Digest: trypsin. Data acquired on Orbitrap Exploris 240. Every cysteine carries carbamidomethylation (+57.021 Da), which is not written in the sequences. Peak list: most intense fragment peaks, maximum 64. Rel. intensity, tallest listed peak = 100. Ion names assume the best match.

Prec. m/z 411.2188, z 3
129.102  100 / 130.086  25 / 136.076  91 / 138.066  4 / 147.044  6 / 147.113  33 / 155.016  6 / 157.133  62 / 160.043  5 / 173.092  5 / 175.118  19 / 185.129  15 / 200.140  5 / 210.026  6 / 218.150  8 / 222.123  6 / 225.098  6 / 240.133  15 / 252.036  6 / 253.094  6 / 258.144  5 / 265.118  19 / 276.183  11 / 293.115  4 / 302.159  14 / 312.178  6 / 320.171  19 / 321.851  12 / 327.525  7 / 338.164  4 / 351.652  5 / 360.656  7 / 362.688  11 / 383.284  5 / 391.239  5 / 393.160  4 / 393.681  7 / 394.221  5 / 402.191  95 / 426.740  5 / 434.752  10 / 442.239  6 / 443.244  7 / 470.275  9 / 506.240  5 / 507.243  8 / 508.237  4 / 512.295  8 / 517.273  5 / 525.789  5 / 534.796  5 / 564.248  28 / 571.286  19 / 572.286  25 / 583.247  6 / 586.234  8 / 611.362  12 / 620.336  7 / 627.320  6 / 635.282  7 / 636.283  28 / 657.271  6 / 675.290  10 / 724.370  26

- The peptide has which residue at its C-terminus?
  Lysine, symbol K.

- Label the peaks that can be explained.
  y1 +K: 147.113
y2 +A: 218.150
y6: 611.362
y8(2+) +GI: 391.239
y9(2+) +S: 434.752
y10(2+) +A: 470.275
y11(2+) +E: 534.796
b2 +YE: 293.115
y1-H2O: 129.102
y1-NH3: 130.086
y2-H2O: 200.140
y3-NH3: 258.144
y4-H2O: 394.221
y11-H2O(2+): 525.789
a2: 265.118
imm Y: 136.076

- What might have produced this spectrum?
  YEASGIAKHGAK 99%

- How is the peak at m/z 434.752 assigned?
  m/z 434.752: y9(2+), the last 9 residues (SGIAKHGAK), charge 2+.